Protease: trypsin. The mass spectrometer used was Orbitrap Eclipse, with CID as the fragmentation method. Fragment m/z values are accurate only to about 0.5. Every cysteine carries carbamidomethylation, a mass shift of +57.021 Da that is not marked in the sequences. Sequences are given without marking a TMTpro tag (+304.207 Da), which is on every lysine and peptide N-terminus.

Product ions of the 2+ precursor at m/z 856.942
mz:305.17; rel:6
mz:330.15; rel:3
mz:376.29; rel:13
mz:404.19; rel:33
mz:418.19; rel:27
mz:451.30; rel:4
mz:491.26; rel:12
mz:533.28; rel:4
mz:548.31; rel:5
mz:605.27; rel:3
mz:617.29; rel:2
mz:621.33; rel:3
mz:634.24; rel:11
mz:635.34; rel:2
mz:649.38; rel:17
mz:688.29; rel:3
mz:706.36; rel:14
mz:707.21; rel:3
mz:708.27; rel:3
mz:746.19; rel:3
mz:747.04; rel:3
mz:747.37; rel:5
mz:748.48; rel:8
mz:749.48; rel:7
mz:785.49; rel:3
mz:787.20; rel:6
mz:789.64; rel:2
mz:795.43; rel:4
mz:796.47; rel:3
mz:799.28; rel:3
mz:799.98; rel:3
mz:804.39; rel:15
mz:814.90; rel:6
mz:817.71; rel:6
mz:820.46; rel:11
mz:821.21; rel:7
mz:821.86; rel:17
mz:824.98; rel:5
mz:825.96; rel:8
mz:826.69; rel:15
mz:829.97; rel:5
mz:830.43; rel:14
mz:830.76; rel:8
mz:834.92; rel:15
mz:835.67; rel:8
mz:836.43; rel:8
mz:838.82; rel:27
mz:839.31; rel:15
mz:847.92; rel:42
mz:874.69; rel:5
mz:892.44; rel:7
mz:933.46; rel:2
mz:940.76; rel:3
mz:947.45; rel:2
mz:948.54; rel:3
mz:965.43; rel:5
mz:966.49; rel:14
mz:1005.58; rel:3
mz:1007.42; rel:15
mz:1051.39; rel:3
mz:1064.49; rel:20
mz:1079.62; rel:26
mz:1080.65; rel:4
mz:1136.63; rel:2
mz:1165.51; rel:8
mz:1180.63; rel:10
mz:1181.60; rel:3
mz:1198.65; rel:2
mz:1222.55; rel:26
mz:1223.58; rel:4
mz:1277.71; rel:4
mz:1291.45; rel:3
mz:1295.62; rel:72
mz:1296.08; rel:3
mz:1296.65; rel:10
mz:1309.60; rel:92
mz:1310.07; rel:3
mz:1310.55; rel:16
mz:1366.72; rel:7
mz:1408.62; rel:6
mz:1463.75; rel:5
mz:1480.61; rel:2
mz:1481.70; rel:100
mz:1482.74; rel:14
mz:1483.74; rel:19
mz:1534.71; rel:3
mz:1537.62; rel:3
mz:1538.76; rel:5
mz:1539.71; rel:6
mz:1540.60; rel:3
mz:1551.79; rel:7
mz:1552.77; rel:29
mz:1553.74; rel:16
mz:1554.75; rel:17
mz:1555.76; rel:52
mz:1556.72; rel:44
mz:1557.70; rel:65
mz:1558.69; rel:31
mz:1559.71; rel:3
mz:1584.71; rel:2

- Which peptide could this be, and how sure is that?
  VSGTGPYLTDADGR
Certainty: 0.99

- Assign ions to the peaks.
  y3-NH3	330.15
a1	376.29
b1	404.19
y4	418.19
b2	491.26
y5	533.28
b3	548.31
y6-NH3	617.29
a4	621.33
y6	634.24
y6 isotope	635.34
b4	649.38
b5-H2O	688.29
b5	706.36
b5 isotope	707.21
y7	747.37
b6-H2O	785.49
parent-H2O++	847.92
y8-H2O	892.44
b7-H2O	948.54
b7	966.49
y9	1007.42
y10	1064.49
b8	1079.62
b8 isotope	1080.65
y11	1165.51
b9	1180.63
b9 isotope	1181.60
y12	1222.55
y12 isotope	1223.58
b10-H2O	1277.71
b10	1295.62
y13	1309.60
b11	1366.72
b12-H2O	1463.75
b12	1481.70
b12 isotope	1482.74
b13	1538.76
b13 isotope	1539.71